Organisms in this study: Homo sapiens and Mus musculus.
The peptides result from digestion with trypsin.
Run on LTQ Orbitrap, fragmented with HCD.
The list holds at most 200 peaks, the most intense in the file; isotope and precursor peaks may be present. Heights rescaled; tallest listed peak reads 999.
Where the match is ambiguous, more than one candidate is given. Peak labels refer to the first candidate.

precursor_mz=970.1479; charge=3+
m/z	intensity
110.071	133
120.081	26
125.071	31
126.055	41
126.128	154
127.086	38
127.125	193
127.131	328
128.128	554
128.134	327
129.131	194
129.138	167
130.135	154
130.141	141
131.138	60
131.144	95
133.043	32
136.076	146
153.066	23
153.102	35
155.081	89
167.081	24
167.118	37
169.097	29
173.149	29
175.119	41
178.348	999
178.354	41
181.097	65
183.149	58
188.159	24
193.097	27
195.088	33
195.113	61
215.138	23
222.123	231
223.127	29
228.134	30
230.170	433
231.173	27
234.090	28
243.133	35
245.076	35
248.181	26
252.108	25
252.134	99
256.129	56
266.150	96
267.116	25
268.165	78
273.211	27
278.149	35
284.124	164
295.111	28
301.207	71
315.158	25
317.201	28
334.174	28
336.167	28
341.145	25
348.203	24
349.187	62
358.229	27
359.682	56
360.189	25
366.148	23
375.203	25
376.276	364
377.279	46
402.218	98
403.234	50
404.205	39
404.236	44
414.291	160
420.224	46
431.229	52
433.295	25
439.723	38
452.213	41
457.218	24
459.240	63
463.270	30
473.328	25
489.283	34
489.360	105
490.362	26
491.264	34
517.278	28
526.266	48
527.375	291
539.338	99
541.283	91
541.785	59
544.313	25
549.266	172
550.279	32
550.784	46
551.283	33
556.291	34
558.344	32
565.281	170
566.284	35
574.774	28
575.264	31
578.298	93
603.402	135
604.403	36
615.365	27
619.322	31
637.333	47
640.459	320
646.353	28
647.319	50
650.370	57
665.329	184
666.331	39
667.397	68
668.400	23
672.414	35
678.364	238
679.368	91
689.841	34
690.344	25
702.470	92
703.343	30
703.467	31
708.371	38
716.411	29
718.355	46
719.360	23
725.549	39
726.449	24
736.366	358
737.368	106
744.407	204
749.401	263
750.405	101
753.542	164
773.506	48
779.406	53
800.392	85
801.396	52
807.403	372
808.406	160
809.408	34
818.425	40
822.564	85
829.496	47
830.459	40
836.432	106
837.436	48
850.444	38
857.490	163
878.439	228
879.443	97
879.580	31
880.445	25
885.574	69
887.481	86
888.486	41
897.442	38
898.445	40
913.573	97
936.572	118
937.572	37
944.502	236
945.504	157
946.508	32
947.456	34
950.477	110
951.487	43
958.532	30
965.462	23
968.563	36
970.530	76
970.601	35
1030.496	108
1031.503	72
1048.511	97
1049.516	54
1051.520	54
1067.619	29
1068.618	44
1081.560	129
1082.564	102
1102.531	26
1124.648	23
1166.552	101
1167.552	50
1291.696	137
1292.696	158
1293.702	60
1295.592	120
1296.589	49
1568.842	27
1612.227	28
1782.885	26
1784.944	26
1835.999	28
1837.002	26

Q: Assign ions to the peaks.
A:
376.276: y1+
489.360: y2+
603.402: y3+
702.470: y4+
773.506: y5+
936.572: y6+
1067.619: y7+
402.218: b2+
565.281: b3+
678.364: b4+
749.401: b5+
836.432: b6+
950.477: b7+
1051.520: b8+
1166.552: b9+
1295.592: b10+
818.425: b6-H2O+
650.370: a4+
334.174: internal YAV
366.148: internal MYA
133.043: imm(C(cam))
136.076: imm(Y)
230.170: tag ion
126.128: reporter
127.125: reporter
127.131: reporter
128.128: reporter
128.134: reporter
129.131: reporter
129.138: reporter
130.135: reporter
130.141: reporter
131.138: reporter
131.144: reporter
231.173: tag ion isotope
377.279: y1+ isotope
490.362: y2+ isotope
566.284: b3+ isotope
604.403: y3+ isotope
679.368: b4+ isotope
750.405: b5+ isotope
837.436: b6+ isotope
937.572: y6+ isotope
951.487: b7+ isotope
1167.552: b9+ isotope
1296.589: b10+ isotope

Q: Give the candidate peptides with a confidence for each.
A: {"[TMT6plex]-GDYIASNTDEC[Carbamidomethyl]TATLMYAVNLK[TMT6plex]": 0.99}